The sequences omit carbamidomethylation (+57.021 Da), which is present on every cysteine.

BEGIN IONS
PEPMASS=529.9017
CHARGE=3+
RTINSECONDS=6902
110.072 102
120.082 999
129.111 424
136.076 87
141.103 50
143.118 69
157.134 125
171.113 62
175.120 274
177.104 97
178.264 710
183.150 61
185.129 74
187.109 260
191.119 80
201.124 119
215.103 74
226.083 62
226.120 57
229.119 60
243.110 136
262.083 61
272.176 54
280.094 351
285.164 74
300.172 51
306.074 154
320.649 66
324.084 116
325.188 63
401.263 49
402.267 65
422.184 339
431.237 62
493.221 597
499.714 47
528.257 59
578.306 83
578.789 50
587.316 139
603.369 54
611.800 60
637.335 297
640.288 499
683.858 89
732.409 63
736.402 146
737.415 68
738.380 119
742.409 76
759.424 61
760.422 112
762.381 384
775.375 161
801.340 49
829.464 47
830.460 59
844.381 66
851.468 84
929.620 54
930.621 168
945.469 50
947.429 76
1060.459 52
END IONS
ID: DVNQATDGFFASCR (99%)
Molecular formula: C66H98N20O24S
Matched intensity: 35%
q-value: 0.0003
Protein: Hypothetical conserved protein (RHE_CH00018, Q2KE85)
Taxon: Rhizobium etli
Order taken from the database: D1-V2, N3-A5, T6-D7, S12-C13
Fragment ions: 120.08 imm F | 493.22 y4 | 640.29 y5 | 422.18 y3 | 175.12 y1 | 187.11 a2 | 215.10 b2 | 320.65 y5 2+ | 844.38 y7 | 1060.46 y9 | 801.34 b8

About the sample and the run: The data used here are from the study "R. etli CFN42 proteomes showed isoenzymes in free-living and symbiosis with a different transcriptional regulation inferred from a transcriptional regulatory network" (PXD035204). The sample is from Rhizobium etli CFN 42. Conditions of this sample: strain: CFN42; material: bacteroids from root nodules; setting: symbiosis with Phaseolus vulgaris; time: 18 days post-inoculation. Digestion was done with trypsin. Spectra were acquired by HCD fragmentation; the instrument was LTQ.